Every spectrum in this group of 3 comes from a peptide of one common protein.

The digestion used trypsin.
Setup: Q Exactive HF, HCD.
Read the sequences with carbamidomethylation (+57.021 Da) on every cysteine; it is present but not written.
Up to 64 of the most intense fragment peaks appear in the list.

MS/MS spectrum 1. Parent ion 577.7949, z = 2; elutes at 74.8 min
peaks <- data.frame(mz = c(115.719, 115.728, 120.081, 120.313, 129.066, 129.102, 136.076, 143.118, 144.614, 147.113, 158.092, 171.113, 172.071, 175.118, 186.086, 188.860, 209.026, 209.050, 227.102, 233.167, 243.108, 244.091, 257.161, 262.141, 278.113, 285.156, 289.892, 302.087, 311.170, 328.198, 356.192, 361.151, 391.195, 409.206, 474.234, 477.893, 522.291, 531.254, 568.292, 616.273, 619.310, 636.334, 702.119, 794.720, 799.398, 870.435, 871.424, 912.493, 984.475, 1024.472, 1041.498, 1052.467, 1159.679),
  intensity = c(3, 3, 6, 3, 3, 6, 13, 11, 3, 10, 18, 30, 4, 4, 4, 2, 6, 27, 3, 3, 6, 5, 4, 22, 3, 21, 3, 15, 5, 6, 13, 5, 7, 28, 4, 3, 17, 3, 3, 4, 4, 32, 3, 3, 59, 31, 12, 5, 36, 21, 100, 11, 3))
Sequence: IGNAYNLFDK
Confidence: very high, 99%
Assignments:
1041.498  y9+
799.398  y6+
984.475  y8+
636.334  y5+
870.435  y7+
171.113  b2+
409.206  y3+
262.141  y2+
285.156  b3+
1024.472  y9-NH3+
158.092  internal NA-CO
522.291  y4+
356.192  b4+
136.076  Y immonium
143.118  a2+
147.113  y1+
391.195  y3-H2O+
129.102  y1-H2O+
243.108  internal GNA
328.198  a4+
120.081  F immonium
172.071  internal GN
619.310  y5-NH3+
616.273  b6-NH3+
186.086  internal NA
257.161  a3+
278.113  internal YN

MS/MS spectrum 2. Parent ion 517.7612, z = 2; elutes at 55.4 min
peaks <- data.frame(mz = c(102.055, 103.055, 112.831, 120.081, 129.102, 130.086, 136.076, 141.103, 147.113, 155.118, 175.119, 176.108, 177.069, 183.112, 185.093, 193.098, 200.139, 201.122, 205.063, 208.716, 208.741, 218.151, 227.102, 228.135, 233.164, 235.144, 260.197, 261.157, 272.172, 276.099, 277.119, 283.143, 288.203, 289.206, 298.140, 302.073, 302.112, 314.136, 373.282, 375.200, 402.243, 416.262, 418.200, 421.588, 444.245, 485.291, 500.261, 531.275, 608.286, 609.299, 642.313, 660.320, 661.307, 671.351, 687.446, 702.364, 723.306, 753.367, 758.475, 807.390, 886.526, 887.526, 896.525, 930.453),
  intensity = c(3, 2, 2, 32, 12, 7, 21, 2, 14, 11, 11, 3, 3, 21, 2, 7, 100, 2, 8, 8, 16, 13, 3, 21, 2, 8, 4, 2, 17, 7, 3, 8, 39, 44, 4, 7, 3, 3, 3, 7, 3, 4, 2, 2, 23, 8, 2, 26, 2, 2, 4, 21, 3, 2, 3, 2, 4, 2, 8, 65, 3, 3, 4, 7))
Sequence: NLFESPEAK
Confidence: very high, 99%
Assignments:
200.139  a2+
807.390  y7+
120.081  F immonium
531.275  y5+
444.245  y4+
228.135  b2+
660.320  y6+
147.113  y1+
218.151  y2+
129.102  y1-H2O+
375.200  b3+
130.086  y1-NH3+
298.140  internal PEA
642.313  y6-H2O+
227.102  internal PE
314.136  internal ESP
102.055  E immonium
277.119  internal FE
201.122  y2-NH3+
185.093  internal SP

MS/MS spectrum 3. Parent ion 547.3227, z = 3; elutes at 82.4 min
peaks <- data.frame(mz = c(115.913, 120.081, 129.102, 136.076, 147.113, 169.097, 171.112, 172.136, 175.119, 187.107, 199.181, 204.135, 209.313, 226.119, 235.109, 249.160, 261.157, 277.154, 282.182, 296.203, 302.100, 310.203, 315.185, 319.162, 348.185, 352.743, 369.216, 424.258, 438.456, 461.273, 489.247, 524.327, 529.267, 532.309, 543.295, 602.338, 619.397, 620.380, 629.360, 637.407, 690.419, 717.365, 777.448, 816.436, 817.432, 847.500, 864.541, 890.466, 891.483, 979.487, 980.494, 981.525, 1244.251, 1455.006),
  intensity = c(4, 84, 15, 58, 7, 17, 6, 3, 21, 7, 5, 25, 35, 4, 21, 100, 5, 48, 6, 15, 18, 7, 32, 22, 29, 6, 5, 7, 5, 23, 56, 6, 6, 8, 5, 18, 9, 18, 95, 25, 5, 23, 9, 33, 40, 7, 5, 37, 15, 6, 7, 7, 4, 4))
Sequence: QAKPVLLGGFPAISNK
Confidence: very high, 99%
Assignments:
629.360  y6+
120.081  F immonium
890.466  y9+
816.436  y8-NH3+
315.185  y6++
348.185  y3+
637.407  b6+
461.273  y4+
620.380  b6-NH3+
169.097  internal PA
129.102  y1-H2O+
619.397  b6-H2O+
532.309  y5+
424.258  b9-NH3++
310.203  b6-H2O++
847.500  b9-NH3+
147.113  y1+
282.182  internal PAI
171.112  internal LG
524.327  b5+
864.541  b9+
690.419  b14++
369.216  internal PAIS
261.157  y2+
Likely co-fragmented peptide: IYVDLPGMGK (2+, m/z 546.79): y2+ 204.135, b2+ 277.154, y5+ 489.247, y6+ 602.338, y7+ 717.365, y9+ 979.487

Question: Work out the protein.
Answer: SAM-dependent methyltransferase (BSQ49_08265, A0A3Q8CKK2, Liquorilactobacillus hordei).

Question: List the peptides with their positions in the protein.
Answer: IGNAYNLFDK (6-15), NLFESPEAK (250-258), QAKPVLLGGFPAISNK (302-317).

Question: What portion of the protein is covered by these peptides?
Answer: The peptides include 35 of the 335 residues of the protein (10%).